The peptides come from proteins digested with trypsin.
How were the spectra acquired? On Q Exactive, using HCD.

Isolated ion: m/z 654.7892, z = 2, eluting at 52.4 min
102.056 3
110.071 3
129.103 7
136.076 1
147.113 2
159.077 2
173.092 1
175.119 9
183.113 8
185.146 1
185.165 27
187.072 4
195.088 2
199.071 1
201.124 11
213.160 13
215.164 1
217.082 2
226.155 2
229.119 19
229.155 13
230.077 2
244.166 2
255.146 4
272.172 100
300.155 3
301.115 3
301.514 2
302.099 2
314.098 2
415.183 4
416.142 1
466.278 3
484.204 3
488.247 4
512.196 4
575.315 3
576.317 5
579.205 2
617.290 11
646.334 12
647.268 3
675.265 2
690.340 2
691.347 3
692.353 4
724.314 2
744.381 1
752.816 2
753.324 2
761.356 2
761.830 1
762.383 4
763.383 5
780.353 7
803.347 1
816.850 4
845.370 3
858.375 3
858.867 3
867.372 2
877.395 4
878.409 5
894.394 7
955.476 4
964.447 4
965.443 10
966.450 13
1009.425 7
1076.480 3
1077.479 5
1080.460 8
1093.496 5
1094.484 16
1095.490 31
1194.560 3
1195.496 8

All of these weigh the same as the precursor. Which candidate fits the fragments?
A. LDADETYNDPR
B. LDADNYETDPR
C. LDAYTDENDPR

LDADNYETDPR, candidate B. Count of matched b and y ions: 9 for A, 12 for B and 7 for C.

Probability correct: 99%
Fragment annotation: 102.056 -> E immonium; 136.076 -> Y immonium; 159.077 -> int(DA-CO); 175.119 -> y1; 187.072 -> int(DA); 199.071 -> int(TD-H2O); 201.124 -> a2; 217.082 -> int(TD); 229.119 -> b2; 230.077 -> int(DN); 255.146 -> y2-NH3; 272.172 -> y2; 300.155 -> b3; 301.115 -> int(ADN); 302.099 -> int(DAD); 415.183 -> b4; 416.142 -> int(DADN); 488.247 -> y4; 512.196 -> b5-NH3; 617.290 -> y5; 675.265 -> b6-NH3; 780.353 -> y6; 894.394 -> y7; 1009.425 -> y8; 1080.460 -> y9; 1195.496 -> y10